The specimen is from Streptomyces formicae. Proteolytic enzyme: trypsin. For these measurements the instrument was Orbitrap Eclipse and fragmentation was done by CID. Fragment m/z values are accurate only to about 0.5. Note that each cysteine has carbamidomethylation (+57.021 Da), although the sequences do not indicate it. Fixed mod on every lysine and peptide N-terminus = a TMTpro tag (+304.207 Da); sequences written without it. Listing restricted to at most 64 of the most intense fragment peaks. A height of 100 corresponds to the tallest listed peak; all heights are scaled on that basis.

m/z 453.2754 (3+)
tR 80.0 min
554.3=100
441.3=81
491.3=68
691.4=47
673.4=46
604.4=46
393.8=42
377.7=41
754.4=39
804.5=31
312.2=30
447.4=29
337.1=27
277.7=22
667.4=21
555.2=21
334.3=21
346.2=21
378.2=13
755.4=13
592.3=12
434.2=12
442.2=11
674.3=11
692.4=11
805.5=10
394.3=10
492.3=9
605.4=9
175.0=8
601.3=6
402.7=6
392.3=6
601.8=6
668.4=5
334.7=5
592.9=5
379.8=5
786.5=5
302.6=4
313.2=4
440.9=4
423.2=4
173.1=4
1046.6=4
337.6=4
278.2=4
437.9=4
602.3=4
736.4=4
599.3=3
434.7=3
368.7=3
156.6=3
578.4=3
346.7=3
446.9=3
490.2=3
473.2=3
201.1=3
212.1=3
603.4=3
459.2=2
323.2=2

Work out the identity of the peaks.
y1 (175.0), y2 (312.2), y2 2+ (156.6), y3 (441.3), y4 (554.3), y4 2+ (277.7), y5 (667.4), y5 2+ (334.3), y6 (754.4), y6 2+ (377.7), y7 2+ (434.2), b1 (392.3), b2 (491.3), b3 (604.4), b4 (691.4), b4 2+ (346.2), b5 (804.5), b5 2+ (402.7), b7 (1046.6), b8 2+ (592.3), y3-H2O (423.2), y6-H2O (736.4), y6-H2O 2+ (368.7), b2-H2O (473.2), b4-H2O (673.4), b4-H2O 2+ (337.1), b5-H2O (786.5), b5-H2O 2+ (393.8), precursor-H2O 3+ (447.4), y3 13C (442.2), b2 13C (492.3), y4 13C (555.2), b3 13C (605.4), y5 13C (668.4), b4-H2O 13C (674.3), b4 13C (692.4), y6 13C (755.4), b5 13C (805.5)

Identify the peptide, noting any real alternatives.
SVLSLLEHR
Confidence in the match: confident

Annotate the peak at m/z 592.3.
The ion at m/z 592.3 is b8 2+, corresponding to the first 8 residues (SVLSLLEH), charge 2+.

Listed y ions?
y1, y2, y3, y4, y5, y6 and y7.